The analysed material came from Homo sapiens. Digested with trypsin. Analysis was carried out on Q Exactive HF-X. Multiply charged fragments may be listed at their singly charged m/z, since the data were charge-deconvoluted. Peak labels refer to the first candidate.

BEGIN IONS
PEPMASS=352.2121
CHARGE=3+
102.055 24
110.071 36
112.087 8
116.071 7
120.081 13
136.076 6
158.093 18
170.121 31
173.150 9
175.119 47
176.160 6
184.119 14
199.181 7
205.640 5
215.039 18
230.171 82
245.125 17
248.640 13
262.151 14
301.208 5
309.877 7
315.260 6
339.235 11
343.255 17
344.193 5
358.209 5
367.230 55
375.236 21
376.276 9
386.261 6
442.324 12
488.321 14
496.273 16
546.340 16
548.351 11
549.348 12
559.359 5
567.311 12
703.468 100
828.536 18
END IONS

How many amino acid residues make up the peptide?
Length: 7 residues.

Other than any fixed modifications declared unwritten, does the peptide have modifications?
Yes, the peptide bears a TMT 6/10/11-plex tag on the N-terminus.

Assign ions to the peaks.
intact tag 230.171
b1 367.230
y1 175.119
Imm-H 110.071
Imm-E 102.055
y3 375.236
y1-NH3 158.093
y2-NH3 245.125
b2 496.273
b1++ 184.119
y2 262.151
y4 488.321
b2++ 248.640
b3 567.311
a1 339.235
Imm-R-NH3 112.087
y3-NH3 358.209
y5 559.359

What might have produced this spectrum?
(+229.16)-HEALLSR (99%)

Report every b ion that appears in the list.
b1, b2 and b3.

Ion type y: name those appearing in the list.
y1, y2, y3, y4 and y5.

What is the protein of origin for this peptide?
Probable inactive 1-aminocyclopropane-1-carboxylate synthase-like protein 2 (ACCSL, Q4AC99), residues 67 to 73 (other genes whose proteins hold it: 1).